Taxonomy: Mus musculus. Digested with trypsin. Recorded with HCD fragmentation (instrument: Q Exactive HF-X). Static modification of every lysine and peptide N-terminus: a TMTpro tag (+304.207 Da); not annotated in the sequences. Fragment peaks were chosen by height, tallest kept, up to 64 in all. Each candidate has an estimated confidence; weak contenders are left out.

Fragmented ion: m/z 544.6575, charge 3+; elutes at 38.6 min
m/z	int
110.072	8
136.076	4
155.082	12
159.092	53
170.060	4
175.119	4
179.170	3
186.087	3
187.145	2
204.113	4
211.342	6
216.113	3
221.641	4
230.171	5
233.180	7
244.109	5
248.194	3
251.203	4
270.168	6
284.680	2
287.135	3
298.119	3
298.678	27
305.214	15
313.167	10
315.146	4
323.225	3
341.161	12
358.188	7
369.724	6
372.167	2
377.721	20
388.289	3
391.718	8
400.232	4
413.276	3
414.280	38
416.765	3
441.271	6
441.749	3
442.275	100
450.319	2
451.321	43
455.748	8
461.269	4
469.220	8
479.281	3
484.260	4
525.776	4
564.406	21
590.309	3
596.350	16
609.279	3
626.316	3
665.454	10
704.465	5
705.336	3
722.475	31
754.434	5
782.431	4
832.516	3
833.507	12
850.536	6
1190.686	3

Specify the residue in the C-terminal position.
The residue is lysine (K).

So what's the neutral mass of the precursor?
1630.951 Da, found by subtracting 1.00728 from the m/z and multiplying the difference by 3.

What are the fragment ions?
442.275: b1 | 159.092: imm W | 451.321: y1 | 414.280: a1 | 722.475: y4 | 298.678: b3++ | 564.406: y2 | 596.350: b3 | 305.214: tag ion | 155.082: internal PG | 833.507: y5-NH3 | 341.161: internal PGW | 665.454: y3 | 469.220: internal PGWQ | 455.748: b5++ | 110.072: imm H | 391.718: b4++ | 270.168: b2++ | 850.536: y5 | 704.465: y4-H2O | 244.109: internal GW | 754.434: a4 | 782.431: b4 | 525.776: b7-H2O++ | 484.260: b6++ | 315.146: internal WQ | 221.641: b1++ | 416.765: y5-H2O++ | 216.113: internal GW-CO | 832.516: y5-H2O | 287.135: internal QGT | 186.087: internal QG | 1190.686: y8 | 372.167: internal GWQ

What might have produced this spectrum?
HPGWQGTLK (high, 99%)

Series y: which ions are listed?
y1, y2, y3, y4, y5 and y8.

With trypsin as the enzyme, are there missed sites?
No missed cleavages.

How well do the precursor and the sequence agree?
m/z calculated: 544.6553. Resulting error: +4.0 ppm.

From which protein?
Bile salt-activated lipase (Cel, Q64285), residues 68 to 76.